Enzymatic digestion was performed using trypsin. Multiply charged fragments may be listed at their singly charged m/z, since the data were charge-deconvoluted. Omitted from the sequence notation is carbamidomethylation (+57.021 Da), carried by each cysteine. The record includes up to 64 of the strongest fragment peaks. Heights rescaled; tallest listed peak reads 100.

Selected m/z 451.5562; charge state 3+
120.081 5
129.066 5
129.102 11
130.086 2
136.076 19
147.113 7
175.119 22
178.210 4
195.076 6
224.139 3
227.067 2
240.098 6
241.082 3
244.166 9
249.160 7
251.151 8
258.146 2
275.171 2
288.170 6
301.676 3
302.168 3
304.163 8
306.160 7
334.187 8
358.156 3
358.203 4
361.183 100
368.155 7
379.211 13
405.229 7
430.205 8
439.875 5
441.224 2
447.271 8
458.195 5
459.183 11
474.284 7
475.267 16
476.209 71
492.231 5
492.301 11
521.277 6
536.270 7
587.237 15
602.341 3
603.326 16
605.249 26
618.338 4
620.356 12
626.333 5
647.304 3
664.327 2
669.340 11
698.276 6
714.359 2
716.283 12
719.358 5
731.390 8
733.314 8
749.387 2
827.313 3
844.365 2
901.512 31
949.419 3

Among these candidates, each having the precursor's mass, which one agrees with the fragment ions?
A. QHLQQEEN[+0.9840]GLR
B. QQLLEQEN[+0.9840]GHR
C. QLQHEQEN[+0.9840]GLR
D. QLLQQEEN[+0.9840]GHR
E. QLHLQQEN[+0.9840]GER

E
The matched b and y ions number 2 for A, 2 for B, 2 for C, 1 for D and 9 for E.

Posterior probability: 0.99
Fragment annotation:
| m/z | ion |
|---|---|
| 175.119 | y1 |
| 304.163 | y2 |
| 361.183 | y3 |
| 476.209 | y4 |
| 605.249 | y5 |
| 733.314 | y6 |
| 379.211 | b3 |
| 492.301 | b4 |
| 620.356 | b5 |
| 458.195 | y4-H2O |
| 459.183 | y4-NH3 |
| 587.237 | y5-H2O |
| 716.283 | y6-NH3 |
| 358.156 | y6-H2O^2 |
| 224.139 | b2-H2O |
| 474.284 | b4-H2O |
| 475.267 | b4-NH3 |
| 602.341 | b5-H2O |
| 603.326 | b5-NH3 |
| 301.676 | b5-H2O^2 |
| 302.168 | b5-NH3^2 |
| 731.390 | b6-NH3 |
| 251.151 | internal LH |